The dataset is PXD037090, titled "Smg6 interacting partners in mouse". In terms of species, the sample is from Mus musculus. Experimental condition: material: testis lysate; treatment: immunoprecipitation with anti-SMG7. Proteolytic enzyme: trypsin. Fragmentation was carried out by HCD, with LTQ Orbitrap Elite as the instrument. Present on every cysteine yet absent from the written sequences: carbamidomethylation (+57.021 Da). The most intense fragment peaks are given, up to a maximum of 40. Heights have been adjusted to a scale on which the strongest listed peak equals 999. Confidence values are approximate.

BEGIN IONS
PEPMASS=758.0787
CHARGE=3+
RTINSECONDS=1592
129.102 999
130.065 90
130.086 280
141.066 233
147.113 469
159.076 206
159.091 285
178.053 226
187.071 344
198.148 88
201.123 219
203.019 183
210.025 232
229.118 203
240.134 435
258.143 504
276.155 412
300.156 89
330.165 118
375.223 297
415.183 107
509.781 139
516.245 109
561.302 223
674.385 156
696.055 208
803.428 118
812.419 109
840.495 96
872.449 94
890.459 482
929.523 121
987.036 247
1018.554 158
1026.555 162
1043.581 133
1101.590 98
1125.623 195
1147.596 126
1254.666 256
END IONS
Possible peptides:
  ADLDQLRLTVEKSELWVEK (confidence 99%)
Formula: C101H166N26O33 | Error: +1.4 ppm | Backbone bonds with an ion: 14 of 18 | Organism: Mus musculus
Labelled peaks: {"y1-H2O": 129.102, "y1-NH3": 130.086, "y1": 147.113, "a2": 159.076, "Imm-W": 159.091, "b2": 187.071, "int(TV)": 201.123, "int(DL)": 229.118, "y2-H2O": 258.143, "y2": 276.155, "b3": 300.156, "int(TVE)": 330.165, "y3": 375.223, "b4": 415.183, "y8^2": 509.781, "int(SELW)": 516.245, "y4": 561.302, "y5": 674.385, "y17^3": 696.055, "y6": 803.428, "b7": 812.419, "y7-H2O": 872.449, "y7": 890.459, "y15^2": 929.523, "y16^2": 987.036, "y8": 1018.554, "b9": 1026.555, "y17^2": 1043.581, "b10": 1125.623, "y9": 1147.596, "b11": 1254.666}